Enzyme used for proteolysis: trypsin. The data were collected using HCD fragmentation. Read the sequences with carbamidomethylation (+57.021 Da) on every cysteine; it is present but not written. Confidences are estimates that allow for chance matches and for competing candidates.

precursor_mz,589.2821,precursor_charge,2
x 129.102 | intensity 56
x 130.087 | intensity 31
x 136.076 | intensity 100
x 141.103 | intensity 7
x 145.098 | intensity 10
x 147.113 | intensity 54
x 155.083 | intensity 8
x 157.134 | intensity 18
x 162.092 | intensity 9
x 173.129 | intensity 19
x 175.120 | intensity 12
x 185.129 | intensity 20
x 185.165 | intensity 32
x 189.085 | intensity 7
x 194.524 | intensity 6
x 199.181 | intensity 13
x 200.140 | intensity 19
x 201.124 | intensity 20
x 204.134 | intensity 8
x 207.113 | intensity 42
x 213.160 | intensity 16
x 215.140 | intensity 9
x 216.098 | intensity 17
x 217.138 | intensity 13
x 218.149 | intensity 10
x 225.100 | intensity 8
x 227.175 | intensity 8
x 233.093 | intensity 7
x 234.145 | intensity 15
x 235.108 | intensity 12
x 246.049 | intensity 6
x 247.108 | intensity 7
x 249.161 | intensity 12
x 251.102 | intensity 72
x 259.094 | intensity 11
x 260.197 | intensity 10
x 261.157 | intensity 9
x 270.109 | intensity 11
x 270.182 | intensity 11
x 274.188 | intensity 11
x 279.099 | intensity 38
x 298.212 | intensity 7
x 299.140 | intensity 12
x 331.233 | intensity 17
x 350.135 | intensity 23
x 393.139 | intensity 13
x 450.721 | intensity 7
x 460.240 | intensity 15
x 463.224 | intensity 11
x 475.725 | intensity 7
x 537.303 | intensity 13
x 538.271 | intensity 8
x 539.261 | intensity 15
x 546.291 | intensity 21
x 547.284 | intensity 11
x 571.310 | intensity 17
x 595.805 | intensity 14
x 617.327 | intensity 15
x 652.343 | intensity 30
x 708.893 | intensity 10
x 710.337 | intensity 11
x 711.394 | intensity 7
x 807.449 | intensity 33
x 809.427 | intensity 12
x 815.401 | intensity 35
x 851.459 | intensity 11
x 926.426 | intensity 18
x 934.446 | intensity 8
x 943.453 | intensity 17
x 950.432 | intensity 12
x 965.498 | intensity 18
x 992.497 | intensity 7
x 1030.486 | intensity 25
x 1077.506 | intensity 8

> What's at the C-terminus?
Lysine, written K.

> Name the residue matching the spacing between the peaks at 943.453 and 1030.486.
The distance between the peaks is 87.033, which fits the residue mass of serine (S), 87.032.

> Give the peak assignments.
147.11: y1 | 260.20: y2 | 537.30: y4 | 815.40: y6 | 943.45: y7 | 1030.49: y8 | 235.11: b2 | 129.10: y1-H2O | 130.09: y1-NH3 | 926.43: y7-NH3 | 463.22: y7-H2O++ | 207.11: a2 | 393.14: int YDN | 136.08: Imm-Y

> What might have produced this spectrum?
FSQYDNYLK, 99%
Probable co-eluting peptide: IVGVVYSPESK [z=2] - 213.16: b2 | 234.15: y2 | 270.18: b3 | 460.24: y4 | 710.34: y6 | 965.50: y9